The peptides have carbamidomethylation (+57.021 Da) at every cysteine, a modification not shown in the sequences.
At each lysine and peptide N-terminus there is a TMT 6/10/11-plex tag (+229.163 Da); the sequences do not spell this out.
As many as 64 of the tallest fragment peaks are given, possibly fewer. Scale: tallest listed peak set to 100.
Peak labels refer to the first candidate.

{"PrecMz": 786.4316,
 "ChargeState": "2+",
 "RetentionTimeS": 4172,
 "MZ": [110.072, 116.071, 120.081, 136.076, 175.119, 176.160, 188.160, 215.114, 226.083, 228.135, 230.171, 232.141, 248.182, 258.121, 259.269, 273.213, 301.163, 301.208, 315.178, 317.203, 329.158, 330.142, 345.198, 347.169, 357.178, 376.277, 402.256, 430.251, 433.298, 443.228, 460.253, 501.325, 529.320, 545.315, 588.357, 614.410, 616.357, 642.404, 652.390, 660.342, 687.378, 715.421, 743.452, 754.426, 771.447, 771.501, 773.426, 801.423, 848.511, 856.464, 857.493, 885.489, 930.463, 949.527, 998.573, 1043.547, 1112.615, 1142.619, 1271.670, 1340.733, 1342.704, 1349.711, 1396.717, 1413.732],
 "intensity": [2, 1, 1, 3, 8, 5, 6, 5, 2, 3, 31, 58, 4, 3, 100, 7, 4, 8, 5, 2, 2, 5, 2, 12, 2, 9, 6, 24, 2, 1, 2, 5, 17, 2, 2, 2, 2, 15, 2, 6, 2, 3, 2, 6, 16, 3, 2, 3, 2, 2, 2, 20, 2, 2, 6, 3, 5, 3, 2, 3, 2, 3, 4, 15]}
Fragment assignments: 175.12 = y(1) +R, 232.14 = y(2) +G, 347.17 = y(3) +N(deam), 460.25 = y(4) +L, 687.38 = y(6) +LN, 801.42 = y(7) +N, 930.46 = y(8) +E, 1043.55 = y(9) +L, 1142.62 = y(10) +V, 1271.67 = y(11) +E, 301.21 = b(1) +A, 430.25 = b(2) +E, 529.32 = b(3) +V, 642.40 = b(4) +L, 771.45 = b(5) +E, 885.49 = b(6) +N, 998.57 = b(7) +L, 1112.62 = b(8) +N, 1340.73 = b(10) +LN(deam), 215.11 = y(2)-17, 329.16 = y(3)-18, 330.14 = y(3)-17, 443.23 = y(4)-17, 273.21 = a(1), 402.26 = a(2), 501.33 = a(3), 614.41 = a(4), 743.45 = a(5), 857.49 = a(6), 228.14 = int NL, 357.18 = int LEN, 230.17 = intact tag
Proposed peptide: AEVLENLNLN(deam)GR
Posterior probability: 99%
Molecular formula: C64[13C]4H115N18[15N]O23; Share of listed intensity explained: 58%; Cleavages seen: 11 of 11; Measured neutral mass: 1570.849 Da

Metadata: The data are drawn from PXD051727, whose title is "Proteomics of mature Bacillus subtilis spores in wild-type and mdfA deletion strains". The origin of the sample is Bacillus subtilis PY79. Sample details: strain: PY79; material: mature spores; extract: high pH reversed-phase peptide fraction; fraction: 3. The proteins were cleaved with trypsin. Instrument of acquisition: Orbitrap Fusion.